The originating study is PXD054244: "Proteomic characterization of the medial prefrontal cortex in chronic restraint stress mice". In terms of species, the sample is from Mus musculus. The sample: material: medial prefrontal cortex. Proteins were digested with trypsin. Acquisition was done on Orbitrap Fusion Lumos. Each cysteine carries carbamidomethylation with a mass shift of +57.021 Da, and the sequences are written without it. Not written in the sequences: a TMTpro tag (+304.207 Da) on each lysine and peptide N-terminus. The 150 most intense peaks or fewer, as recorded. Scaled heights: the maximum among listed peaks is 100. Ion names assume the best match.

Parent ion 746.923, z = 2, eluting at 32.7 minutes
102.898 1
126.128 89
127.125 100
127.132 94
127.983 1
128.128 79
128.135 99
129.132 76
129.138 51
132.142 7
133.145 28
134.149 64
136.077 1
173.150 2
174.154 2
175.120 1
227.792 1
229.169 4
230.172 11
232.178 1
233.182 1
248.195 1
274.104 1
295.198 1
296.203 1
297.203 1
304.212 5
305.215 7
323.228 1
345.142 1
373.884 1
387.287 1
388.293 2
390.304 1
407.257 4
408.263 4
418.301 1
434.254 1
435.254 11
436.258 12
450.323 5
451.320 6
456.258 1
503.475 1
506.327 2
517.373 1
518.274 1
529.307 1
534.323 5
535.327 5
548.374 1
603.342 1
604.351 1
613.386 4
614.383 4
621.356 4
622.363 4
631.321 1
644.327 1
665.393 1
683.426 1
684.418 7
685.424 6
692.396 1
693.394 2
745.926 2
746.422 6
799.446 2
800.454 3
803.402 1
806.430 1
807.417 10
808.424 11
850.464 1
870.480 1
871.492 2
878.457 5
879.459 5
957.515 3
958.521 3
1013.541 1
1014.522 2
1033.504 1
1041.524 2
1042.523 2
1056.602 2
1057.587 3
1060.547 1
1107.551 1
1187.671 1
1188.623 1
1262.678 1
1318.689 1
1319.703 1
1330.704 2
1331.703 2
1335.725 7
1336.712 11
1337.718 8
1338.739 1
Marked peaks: y1 at 451.320, y4 at 800.454, y5 at 871.492, y7 at 1057.587, y7^2 at 529.307, b1 at 436.258, b2 at 535.327, b3 at 622.363, b4 at 693.394, b5 at 808.424, b6 at 879.459, b7 at 1042.523, b3-H2O at 604.351, a1 at 408.263, internal SAD at 274.104, internal SADA at 345.142, imm(Y) at 136.077, cleaved tag at 305.215, tag reporter at 126.128, tag reporter at 127.125, tag reporter at 127.132, tag reporter at 128.128, tag reporter at 128.135, tag reporter at 129.132, tag reporter at 129.138, tag reporter at 132.142, tag reporter at 133.145, tag reporter at 134.149
Ranked matches:
  MVSADAYK 99%
Modifications: only the fixed ones; Elemental formula: C54[13C]14H111N11[15N]4O19S; Calculated monoisotopic mass: 1491.8252 Da; Matched intensity: 80%; Bond coverage: 7 of 7; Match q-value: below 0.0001; Source protein: 2',3'-cyclic-nucleotide 3'-phosphodiesterase (Cnp, P16330); Position in protein: 80-87; Residues whose order the peaks leave open: none